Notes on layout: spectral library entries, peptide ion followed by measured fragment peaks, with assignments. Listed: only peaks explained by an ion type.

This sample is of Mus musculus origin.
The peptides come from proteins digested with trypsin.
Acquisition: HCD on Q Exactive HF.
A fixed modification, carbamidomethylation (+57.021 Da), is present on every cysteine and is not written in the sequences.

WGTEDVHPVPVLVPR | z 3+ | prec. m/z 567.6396
mass=159.091, height=835 imm W
mass=175.118, height=210 y(1)
mass=255.145, height=169 y(2)-NH3
mass=272.171, height=247 y(2)
mass=310.212, height=134 int PVL
mass=340.727, height=116 y(6)²⁺
mass=371.240, height=62 y(3)
mass=403.145, height=63 int GTED
mass=409.279, height=76 int VPVL
mass=484.322, height=163 y(4)
mass=507.316, height=56 y(9)²⁺
mass=583.391, height=71 y(5)
mass=680.443, height=882 y(6)
mass=779.507, height=68 y(7)
mass=876.564, height=1000 y(8)
mass=1013.618, height=124 y(9)
Match confidence: 99%

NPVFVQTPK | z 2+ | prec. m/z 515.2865
mass=120.081, height=651 imm F
mass=129.102, height=1000 y(1)-H2O
mass=130.086, height=367 y(1)-NH3
mass=147.112, height=657 y(1)
mass=184.107, height=120 a(2)
mass=195.076, height=265 b(2)-NH3
mass=212.103, height=595 b(2)
mass=226.154, height=111 y(2)-H2O
mass=228.133, height=280 y(4)-H2O²⁺
mass=244.165, height=705 y(2)
mass=294.143, height=247 b(3)-NH3
mass=311.170, height=203 b(3)
mass=345.211, height=267 y(3)
mass=473.270, height=209 y(4)
mass=572.339, height=104 y(5)
mass=719.408, height=519 y(6)
mass=818.482, height=105 y(7)
Match confidence: 99%

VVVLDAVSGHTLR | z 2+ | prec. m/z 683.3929
mass=143.117, height=36 int AV-CO
mass=169.097, height=62 int VS-H2O
mass=171.113, height=35 int AV
mass=171.149, height=632 a(2)
mass=175.119, height=121 y(1)
mass=185.164, height=181 int VL-CO
mass=187.106, height=15 int VS
mass=199.143, height=1000 b(2)
mass=201.122, height=34 int LD-CO
mass=213.159, height=89 int VL
mass=229.117, height=46 int LD
mass=286.139, height=20 int DAV
mass=288.200, height=39 y(2)
mass=298.212, height=284 b(3)
mass=300.155, height=82 int LDA
mass=312.227, height=33 int VVL
mass=328.186, height=113 int VLD
mass=389.248, height=36 y(3)
mass=399.223, height=95 int VLDA
mass=420.735, height=17 y(8)²⁺
mass=478.245, height=46 y(9)²⁺
mass=526.316, height=70 b(5)
mass=534.790, height=41 y(10)²⁺
mass=583.330, height=134 y(5)
mass=670.361, height=449 y(6)
mass=769.429, height=242 y(7)
mass=840.465, height=363 y(8)
mass=937.485, height=40 y(9)-H2O
mass=938.463, height=37 y(9)-NH3
mass=955.491, height=655 y(9)
mass=1068.577, height=513 y(10)
mass=1167.645, height=323 y(11)
Match confidence: 99%

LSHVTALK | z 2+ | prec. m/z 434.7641
mass=129.102, height=1000 y(1)-H2O
mass=130.086, height=891 y(1)-NH3
mass=145.097, height=41 int TA-CO
mass=147.112, height=954 y(1)
mass=173.092, height=59 int TA
mass=173.128, height=245 a(2)
mass=197.103, height=52 int SH-CO
mass=201.123, height=114 b(2)
mass=209.139, height=133 int HV-CO
mass=225.098, height=376 int SH
mass=237.134, height=326 int HV
mass=242.184, height=40 y(2)-H2O
mass=254.148, height=179 int VTA-H2O
mass=260.196, height=250 y(2)
mass=272.160, height=54 int VTA
mass=320.171, height=214 b(3)-H2O
mass=324.165, height=141 int SHV
mass=331.233, height=128 y(3)
mass=334.708, height=514 y(6)²⁺
mass=338.181, height=389 b(3)
mass=378.222, height=264 y(7)²⁺
mass=409.217, height=231 int HVTA
mass=425.215, height=54 int SHVT
mass=432.280, height=299 y(4)
mass=437.247, height=55 b(4)
mass=520.287, height=57 b(5)-H2O
mass=531.348, height=411 y(5)
mass=538.296, height=59 b(5)
mass=581.336, height=39 a(6)
mass=591.325, height=227 b(6)-H2O
mass=609.336, height=229 b(6)
mass=668.405, height=140 y(6)
mass=755.439, height=143 y(7)
Match confidence: 99%

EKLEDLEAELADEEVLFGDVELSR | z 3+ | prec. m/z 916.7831
mass=120.081, height=246 imm F
mass=175.118, height=162 y(1)
mass=187.071, height=77 int AD
mass=201.087, height=120 int EA
mass=201.122, height=81 int LS
mass=215.102, height=120 int DV
mass=229.117, height=108 int DL
mass=231.097, height=96 int EE-CO
mass=240.133, height=73 b(2)-H2O
mass=243.133, height=88 int LE
mass=245.075, height=209 int ED
mass=259.090, height=124 int EE
mass=262.147, height=119 y(2)
mass=300.155, height=74 int LAD
mass=314.168, height=80 int LEA
mass=326.133, height=326 int DVE-H2O
mass=344.143, height=260 int DVE
mass=358.159, height=104 int LED
mass=374.117, height=158 int DEE
mass=385.205, height=77 int AELA
mass=420.207, height=383 b(7)-H2O²⁺
mass=429.197, height=83 int DLEA
mass=445.155, height=79 int ADEE
mass=504.276, height=136 y(4)
mass=718.370, height=170 y(6)
mass=775.391, height=944 y(7)
mass=857.416, height=91 b(7)
mass=922.459, height=1000 y(8)
mass=928.457, height=101 b(8)
mass=1035.542, height=622 y(9)
mass=1057.498, height=193 b(9)
mass=1134.607, height=178 y(10)
mass=1170.584, height=123 b(10)
mass=1241.616, height=77 b(11)
Match confidence: 98%